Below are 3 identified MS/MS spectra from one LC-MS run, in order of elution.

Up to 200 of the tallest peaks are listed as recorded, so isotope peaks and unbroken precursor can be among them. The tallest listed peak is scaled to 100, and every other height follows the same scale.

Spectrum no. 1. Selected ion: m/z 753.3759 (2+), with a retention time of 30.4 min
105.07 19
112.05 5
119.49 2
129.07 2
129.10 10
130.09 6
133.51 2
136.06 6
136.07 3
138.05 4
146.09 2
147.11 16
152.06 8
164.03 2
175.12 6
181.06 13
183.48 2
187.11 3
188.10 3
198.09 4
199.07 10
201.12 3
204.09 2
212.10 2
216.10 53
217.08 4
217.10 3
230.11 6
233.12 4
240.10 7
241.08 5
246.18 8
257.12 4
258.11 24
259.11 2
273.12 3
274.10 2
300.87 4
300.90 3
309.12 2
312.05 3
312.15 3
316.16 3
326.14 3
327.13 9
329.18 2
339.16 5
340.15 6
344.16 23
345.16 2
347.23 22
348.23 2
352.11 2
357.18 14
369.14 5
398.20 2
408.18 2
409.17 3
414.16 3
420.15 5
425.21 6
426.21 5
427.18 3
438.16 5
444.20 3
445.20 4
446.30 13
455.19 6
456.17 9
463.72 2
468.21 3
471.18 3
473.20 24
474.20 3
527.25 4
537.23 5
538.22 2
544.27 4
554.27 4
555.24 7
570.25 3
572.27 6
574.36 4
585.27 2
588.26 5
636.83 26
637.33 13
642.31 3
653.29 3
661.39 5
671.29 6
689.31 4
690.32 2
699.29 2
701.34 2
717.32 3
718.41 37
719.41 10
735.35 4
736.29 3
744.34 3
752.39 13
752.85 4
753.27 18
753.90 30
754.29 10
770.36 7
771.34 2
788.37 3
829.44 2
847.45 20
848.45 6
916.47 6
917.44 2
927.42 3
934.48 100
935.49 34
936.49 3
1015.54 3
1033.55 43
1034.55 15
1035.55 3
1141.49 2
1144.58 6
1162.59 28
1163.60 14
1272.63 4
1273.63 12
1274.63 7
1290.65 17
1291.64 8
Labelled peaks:
147.11	y1
246.18	y2
347.23	y3
446.30	y4
574.36	y5
661.39	y6
718.41	y7
847.45	y8
934.48	y9
1033.55	y10
1162.59	y11
1290.65	y12
216.10	b2
344.16	b3
473.20	b4
572.27	b5
129.10	y1-18
130.09	y1-17
829.44	y8-18
916.47	y9-18
1015.54	y10-18
1144.58	y11-18
1272.63	y12-18
1273.63	y12-17
636.83	y12-18^2
701.34	y13-17^2
198.09	b2-18
199.07	b2-17
326.14	b3-18
327.13	b3-17
455.19	b4-18
456.17	b4-17
555.24	b5-17
188.10	a2
316.16	a3
445.20	a4
544.27	a5
187.11	int VS
201.12	int VT
217.08	int SE
230.11	int QE-28
240.10	int QE-18
257.12	int QQ
258.11	int QE
274.10	int SEG
329.18	int QVT
339.16	int QEV-18
357.18	int QEV
217.10	b2 M+1
259.11	int QE M+1
345.16	b3 M+1
348.23	y3 M+1
474.20	b4 M+1
637.33	y12-18^2 M+1
719.41	y7 M+1
848.45	y8 M+1
935.49	y9 M+1
936.49	y9 M+2
1034.55	y10 M+1
1035.55	y10 M+2
1163.60	y11 M+1
1274.63	y12-17 M+1
1291.64	y12 M+1
What it could be: {"SQQEVSEGSQVTVK": "high, 99%"}
Matched intensity: 71%
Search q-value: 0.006
Specificity: one end was not made by the enzyme

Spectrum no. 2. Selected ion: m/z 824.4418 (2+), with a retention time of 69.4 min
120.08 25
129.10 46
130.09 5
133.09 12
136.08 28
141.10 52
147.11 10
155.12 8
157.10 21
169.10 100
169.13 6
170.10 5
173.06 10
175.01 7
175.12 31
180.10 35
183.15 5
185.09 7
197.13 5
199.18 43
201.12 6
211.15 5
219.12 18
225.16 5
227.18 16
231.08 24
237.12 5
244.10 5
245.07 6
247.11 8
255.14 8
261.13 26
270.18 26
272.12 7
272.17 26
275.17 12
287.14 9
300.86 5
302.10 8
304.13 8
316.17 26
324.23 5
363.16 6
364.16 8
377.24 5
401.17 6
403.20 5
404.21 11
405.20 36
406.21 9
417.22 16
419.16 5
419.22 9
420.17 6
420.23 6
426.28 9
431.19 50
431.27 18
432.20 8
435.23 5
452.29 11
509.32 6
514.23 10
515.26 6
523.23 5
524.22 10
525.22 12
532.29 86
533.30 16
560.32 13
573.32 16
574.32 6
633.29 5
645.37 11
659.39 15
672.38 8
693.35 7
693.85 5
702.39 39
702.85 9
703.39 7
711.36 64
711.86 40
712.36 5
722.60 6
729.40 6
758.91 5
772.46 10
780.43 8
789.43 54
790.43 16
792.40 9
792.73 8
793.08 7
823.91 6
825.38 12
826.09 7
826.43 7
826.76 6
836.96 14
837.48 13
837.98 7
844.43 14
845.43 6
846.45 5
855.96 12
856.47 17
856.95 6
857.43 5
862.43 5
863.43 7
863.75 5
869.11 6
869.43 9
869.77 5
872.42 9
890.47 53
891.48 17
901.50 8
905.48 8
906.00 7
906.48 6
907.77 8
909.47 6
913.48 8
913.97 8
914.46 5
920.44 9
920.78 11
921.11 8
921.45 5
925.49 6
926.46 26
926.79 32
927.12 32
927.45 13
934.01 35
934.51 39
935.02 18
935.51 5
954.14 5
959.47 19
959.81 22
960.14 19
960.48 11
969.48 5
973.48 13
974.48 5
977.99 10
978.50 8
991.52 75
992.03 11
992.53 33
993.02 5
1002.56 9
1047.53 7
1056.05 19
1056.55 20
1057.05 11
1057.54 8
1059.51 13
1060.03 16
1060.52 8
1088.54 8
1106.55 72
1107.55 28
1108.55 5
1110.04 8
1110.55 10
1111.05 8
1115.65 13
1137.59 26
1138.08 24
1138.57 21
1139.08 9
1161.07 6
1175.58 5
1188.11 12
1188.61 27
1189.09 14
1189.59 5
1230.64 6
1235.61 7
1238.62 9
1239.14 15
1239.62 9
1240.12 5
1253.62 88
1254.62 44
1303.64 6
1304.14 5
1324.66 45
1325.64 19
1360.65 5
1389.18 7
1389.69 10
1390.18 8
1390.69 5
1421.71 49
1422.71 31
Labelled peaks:
175.12	y1
272.17	y2
435.23	y3
532.29	y4
645.37	y5
702.39	y6
789.43	y7
890.47	y8
991.52	y9
1106.55	y10
1253.62	y11
1324.66	y12
1421.71	y13
711.36	y13^2
227.18	b2
324.23	b3
255.14	y2-17
515.26	y4-17
1088.54	y10-18
1235.61	y11-18
199.18	a2
316.17	int PAF
431.19	int PAFN(deam)
633.29	int PAFN(deam)TT
120.08	imm. F
136.08	imm. Y
432.20	int PAFN(deam) M+1
533.30	y4 M+1
703.39	y6 M+1
711.86	y13^2 M+1
712.36	y13^2 M+2
790.43	y7 M+1
891.48	y8 M+1
992.53	y9 M+1
1107.55	y10 M+1
1108.55	y10 M+2
1254.62	y11 M+1
1422.71	y13 M+1
What it could be: {"LLPAFN(deam)TTSGLPYPR": "high, 99%"}
Matched intensity: 38%
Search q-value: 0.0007

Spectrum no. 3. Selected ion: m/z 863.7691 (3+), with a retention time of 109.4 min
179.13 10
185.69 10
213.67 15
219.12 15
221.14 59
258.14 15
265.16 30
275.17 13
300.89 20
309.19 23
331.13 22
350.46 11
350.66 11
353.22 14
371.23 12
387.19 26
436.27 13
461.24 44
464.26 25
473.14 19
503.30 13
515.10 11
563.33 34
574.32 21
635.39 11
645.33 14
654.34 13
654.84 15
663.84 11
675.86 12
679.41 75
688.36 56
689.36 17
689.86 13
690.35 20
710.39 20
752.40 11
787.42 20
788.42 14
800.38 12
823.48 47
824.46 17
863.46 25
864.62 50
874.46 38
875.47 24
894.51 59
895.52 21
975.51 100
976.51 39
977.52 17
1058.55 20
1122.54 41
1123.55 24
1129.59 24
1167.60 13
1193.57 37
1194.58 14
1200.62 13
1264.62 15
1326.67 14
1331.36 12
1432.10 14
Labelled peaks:
275.17	y2
461.24	y4
574.32	y5
688.36	y6
787.42	y7
874.46	y8
975.51	y9
1122.54	y10
1193.57	y11
1264.62	y12
464.26	b4
563.33	b5
710.39	b6
823.48	b7
894.51	b8
1167.60	b11
258.14	y2-17
387.19	y3-17
1058.55	y10-64
309.19	b3-18
654.34	b13-18^2
654.84	b13-17^2
690.35	b14-17^2
689.36	y6 M+1
788.42	y7 M+1
895.52	b8 M+1
976.51	y9 M+1
1123.55	y10 M+1
1194.58	y11 M+1
What it could be: {"VNLHVFLATGN(deam)GTAAM(ox)TSVNLGEQK": "fairly high, 90%"}
Matched intensity: 56%

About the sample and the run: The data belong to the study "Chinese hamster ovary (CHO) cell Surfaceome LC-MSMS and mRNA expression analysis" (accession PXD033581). The sample was sourced from Cricetulus griseus. Conditions of this sample: strain: CHO cells; material: cells; extract: cell surface capture N-glycopeptides (biotin hydrazide, streptavidin, PNGaseF release). The proteins had been digested by trypsin. Acquisition was done on Q Exactive HF-X.